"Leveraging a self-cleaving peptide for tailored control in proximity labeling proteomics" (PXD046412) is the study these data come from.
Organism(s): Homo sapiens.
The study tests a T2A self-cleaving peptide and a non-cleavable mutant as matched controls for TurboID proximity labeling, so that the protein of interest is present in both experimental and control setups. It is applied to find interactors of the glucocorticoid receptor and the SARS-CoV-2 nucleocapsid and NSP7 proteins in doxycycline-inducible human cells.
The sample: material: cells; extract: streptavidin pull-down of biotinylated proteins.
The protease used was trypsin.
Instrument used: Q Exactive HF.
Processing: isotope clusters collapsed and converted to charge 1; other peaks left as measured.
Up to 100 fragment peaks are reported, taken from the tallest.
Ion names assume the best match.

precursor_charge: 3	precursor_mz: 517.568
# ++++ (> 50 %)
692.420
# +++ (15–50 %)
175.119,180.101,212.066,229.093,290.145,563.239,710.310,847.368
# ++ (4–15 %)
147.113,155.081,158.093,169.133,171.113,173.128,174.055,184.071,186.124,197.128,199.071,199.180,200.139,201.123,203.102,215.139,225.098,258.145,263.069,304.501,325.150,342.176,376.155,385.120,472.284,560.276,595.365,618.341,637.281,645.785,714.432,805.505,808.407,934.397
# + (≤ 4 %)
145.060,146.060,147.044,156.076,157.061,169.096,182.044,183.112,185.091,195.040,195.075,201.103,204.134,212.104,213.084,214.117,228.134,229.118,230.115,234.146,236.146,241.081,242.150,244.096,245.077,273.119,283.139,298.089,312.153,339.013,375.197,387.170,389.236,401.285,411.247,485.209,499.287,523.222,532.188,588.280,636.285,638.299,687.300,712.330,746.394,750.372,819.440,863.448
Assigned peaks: 158.093 = y1-NH3 | 175.119 = y1 | 197.128 = b2-CH4SO | 273.119 = y2-NH3 | 290.145 = y2 | 312.153 = b3-CH4SO | 376.155 = b3 | 523.222 = y9-NH3^2 | 563.239 = y5 | 588.280 = y10^2 | 637.281 = y11-NH3^2 | 645.785 = y11^2 | 687.300 = b6-NH3 | 710.310 = y6 | 847.368 = y7 | 934.397 = y8
Best hit: LM[Oxidation]DLQSHFGTDDR
Probability correct: 0.99
Modifications: oxidation on M2
Share of listed intensity explained: 28%
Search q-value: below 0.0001
Source protein: Nucleolar protein 8 (NOL8, Q76FK4)
Protein positions: 866-878
Species: Homo sapiens
Stretches of unproven order: L1-M2, L4-Q5, G9-D11